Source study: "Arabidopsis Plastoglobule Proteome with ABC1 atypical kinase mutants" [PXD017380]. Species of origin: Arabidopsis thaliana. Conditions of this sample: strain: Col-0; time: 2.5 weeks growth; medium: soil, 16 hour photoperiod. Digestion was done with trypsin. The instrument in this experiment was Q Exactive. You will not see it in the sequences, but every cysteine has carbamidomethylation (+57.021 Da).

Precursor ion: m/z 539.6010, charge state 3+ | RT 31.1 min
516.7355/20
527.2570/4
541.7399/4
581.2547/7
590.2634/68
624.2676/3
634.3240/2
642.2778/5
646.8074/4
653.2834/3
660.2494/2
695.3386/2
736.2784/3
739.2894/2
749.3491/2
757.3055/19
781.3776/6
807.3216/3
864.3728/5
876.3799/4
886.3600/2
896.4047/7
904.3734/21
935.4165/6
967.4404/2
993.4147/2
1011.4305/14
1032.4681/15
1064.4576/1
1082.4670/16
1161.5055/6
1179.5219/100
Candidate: NLPIPADDKDDFKE [99%]
Mods: none | Monoisotopic mass: 1615.7730 Da | Mass error: +5.1 ppm | Share of listed intensity explained: 68% | Cleavages seen: 8 of 13 | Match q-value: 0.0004
Ions assigned: 1179.52 = y10 | 590.26 = y10^2 | 1082.47 = y9 | 1011.43 = y8 | 581.25 = y10-18^2 | 896.40 = y7 | 781.38 = y6 | 1161.51 = y10-18 | 642.28 = int PADDKD | 646.81 = y11^2 | 541.74 = y9^2 | 653.28 = y5 | 695.34 = y12^2 | 993.41 = y8-18 | 1064.46 = y9-18